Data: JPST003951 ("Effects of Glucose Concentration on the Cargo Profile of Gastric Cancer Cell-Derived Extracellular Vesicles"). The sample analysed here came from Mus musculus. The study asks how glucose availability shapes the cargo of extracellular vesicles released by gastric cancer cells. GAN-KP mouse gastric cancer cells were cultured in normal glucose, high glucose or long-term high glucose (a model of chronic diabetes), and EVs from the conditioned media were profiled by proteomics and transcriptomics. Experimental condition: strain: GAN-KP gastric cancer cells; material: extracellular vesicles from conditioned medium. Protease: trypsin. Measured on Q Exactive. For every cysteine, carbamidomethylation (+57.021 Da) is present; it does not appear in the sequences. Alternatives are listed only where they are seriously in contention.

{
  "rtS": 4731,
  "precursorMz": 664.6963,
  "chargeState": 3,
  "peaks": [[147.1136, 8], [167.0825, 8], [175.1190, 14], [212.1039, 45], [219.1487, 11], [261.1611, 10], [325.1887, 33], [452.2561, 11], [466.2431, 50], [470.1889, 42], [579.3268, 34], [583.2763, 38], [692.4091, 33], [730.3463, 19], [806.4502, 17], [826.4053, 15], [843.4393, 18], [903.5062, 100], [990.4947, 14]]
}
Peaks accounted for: [(175.1190, "y1 +R"), (466.2431, "y4 +GYA"), (579.3268, "y5 +I"), (692.4091, "y6 +L"), (806.4502, "y7 +N"), (903.5062, "y8 +P"), (452.2561, "y8^2"), (470.1889, "b4"), (583.2763, "b5 +I"), (730.3463, "b6 +F"), (990.4947, "b8 +LF"), (826.4053, "b7-NH3"), (212.1039, "internal PN"), (261.1611, "internal IF"), (325.1887, "internal PNL")]
Call: PEENIFLFVPNLIGYAR, probability 99%
Modified residues: none
Calculated monoisotopic mass: 1991.0516 Da
Matched intensity: 91%
Cleavages seen: 10 of 16
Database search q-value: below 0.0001
Source protein: CDP-diacylglycerol--inositol 3-phosphatidyltransferase (Cdipt, Q8VDP6)
Protein's organism: Mus musculus